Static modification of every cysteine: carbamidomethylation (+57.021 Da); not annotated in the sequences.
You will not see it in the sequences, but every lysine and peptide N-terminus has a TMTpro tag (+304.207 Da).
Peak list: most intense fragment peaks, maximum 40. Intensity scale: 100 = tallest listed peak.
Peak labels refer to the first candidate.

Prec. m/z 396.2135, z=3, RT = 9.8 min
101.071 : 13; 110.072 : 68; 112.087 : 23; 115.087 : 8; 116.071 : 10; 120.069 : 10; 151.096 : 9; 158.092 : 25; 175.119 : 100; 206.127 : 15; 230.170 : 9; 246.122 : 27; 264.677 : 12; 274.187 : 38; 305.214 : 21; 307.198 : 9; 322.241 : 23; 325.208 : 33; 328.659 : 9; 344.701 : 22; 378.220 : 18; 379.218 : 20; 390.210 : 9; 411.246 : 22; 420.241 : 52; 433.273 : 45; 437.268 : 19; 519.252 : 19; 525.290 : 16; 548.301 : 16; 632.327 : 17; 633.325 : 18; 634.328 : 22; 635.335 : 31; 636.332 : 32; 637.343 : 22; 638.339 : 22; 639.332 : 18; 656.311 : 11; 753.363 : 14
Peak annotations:
175.119 y1
274.187 y2
411.246 y3
206.127 y3^2+
525.290 y4
639.332 y5
420.241 b1
548.301 b2
158.092 y1-17
390.210 precursor-18^3+
101.071 imm(Q)
110.072 imm(H)
112.087 imm(R-17)
305.214 tag ion
Top candidate: DQNNHVR (high, 99%)
Molecular formula: C42[13C]7H80N16[15N]2O16
Calculated mass: 1185.6175 Da
Error: +1.0 ppm
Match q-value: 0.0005
Precursor neutral mass: 1185.619 Da
Residues the ladder does not order: none

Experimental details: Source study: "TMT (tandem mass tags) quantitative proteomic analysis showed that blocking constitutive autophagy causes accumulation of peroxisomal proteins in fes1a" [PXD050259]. The analysed material came from Arabidopsis thaliana. Experimental condition: material: seedlings; medium: MS solid medium. Digestion protease: trypsin. Setup: Q Exactive HF, HCD.